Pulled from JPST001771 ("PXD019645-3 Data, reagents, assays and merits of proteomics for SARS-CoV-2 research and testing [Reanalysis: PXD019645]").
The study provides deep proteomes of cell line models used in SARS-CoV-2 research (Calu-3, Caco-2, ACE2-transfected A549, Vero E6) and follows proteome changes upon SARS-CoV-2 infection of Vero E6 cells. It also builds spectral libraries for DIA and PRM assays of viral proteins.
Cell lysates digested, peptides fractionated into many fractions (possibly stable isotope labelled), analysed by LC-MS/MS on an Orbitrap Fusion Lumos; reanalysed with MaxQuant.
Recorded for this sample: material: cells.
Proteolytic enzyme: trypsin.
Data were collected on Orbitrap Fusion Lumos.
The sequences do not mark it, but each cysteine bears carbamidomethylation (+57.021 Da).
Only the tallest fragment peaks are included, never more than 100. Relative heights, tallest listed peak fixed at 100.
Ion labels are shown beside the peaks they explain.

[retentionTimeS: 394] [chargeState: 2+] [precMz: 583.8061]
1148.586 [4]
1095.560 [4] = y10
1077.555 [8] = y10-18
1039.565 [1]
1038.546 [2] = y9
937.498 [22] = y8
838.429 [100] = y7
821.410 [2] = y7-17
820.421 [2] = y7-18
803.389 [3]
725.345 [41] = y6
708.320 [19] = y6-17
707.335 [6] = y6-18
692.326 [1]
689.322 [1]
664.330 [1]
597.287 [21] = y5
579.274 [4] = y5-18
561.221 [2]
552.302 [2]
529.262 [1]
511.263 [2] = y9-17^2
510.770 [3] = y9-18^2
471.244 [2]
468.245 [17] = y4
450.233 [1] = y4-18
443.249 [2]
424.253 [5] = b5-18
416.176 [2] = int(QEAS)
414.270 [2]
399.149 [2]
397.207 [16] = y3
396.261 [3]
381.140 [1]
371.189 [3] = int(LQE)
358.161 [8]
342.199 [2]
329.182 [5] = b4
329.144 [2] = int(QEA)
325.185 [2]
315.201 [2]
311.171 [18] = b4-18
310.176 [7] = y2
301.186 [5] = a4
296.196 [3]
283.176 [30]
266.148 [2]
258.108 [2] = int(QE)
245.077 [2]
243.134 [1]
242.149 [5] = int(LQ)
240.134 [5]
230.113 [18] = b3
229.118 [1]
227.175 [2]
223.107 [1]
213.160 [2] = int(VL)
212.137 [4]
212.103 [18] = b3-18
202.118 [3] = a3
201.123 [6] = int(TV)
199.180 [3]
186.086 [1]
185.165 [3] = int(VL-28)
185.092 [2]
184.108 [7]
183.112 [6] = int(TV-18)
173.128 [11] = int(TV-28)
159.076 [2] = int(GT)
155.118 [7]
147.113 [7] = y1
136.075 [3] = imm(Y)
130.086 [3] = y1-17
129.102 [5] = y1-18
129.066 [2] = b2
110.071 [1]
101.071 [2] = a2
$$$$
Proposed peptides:
1. AGTVLQEASYK, very strong, 99%
Calculated mass: 1165.5979 Da
Precursor mass error: -0.2 ppm
Intensity explained: 78%
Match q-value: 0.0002
Neutral mass: 1165.598 Da